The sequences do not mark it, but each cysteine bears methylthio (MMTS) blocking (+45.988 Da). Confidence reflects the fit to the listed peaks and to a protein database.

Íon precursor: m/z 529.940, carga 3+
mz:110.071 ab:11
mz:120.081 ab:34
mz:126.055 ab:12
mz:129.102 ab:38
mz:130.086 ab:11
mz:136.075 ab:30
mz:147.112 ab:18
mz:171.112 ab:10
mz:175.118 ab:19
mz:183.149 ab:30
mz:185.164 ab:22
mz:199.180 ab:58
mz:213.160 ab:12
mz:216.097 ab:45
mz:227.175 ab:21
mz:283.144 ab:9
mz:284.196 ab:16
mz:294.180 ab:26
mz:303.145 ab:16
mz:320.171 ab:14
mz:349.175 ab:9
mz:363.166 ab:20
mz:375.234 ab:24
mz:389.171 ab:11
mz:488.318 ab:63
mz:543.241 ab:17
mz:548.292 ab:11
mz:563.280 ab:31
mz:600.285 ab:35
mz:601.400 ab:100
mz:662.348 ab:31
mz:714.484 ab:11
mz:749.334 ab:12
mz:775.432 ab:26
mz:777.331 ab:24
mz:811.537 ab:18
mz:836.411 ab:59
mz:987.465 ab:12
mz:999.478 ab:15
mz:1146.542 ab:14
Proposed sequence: LLSQFYPSKDDFK
Conf.: 99%
Theoretical neutral mass: 1586.7981 Da
Protein's organism: Saccharomyces cerevisiae
Observed mass: 1586.798 Da
Annotated peaks:
mz:110.071 ab:11 ?
mz:120.081 ab:34 Imm-F
mz:126.055 ab:12 ?
mz:129.102 ab:38 y1-H2O
mz:130.086 ab:11 y1-NH3
mz:136.075 ab:30 Imm-Y
mz:147.112 ab:18 y1
mz:171.112 ab:10 ?
mz:175.118 ab:19 ?
mz:183.149 ab:30 ?
mz:185.164 ab:22 ?
mz:199.180 ab:58 a2
mz:213.160 ab:12 ?
mz:216.097 ab:45 ?
mz:227.175 ab:21 b2
mz:283.144 ab:9 ?
mz:284.196 ab:16 ?
mz:294.180 ab:26 y2
mz:303.145 ab:16 ?
mz:320.171 ab:14 ?
mz:349.175 ab:9 ?
mz:363.166 ab:20 int SQF
mz:375.234 ab:24 ?
mz:389.171 ab:11 ?
mz:488.318 ab:63 ?
mz:543.241 ab:17 int PSKDD
mz:548.292 ab:11 ?
mz:563.280 ab:31 ?
mz:600.285 ab:35 ?
mz:601.400 ab:100 ?
mz:662.348 ab:31 ?
mz:714.484 ab:11 ?
mz:749.334 ab:12 ?
mz:775.432 ab:26 ?
mz:777.331 ab:24 ?
mz:811.537 ab:18 ?
mz:836.411 ab:59 y7
mz:987.465 ab:12 ?
mz:999.478 ab:15 y8
mz:1146.542 ab:14 y9

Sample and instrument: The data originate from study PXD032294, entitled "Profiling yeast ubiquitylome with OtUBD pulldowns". The sample material stems from Saccharomyces cerevisiae. Protease for the digest: trypsin. Acquisition was done on Q Exactive.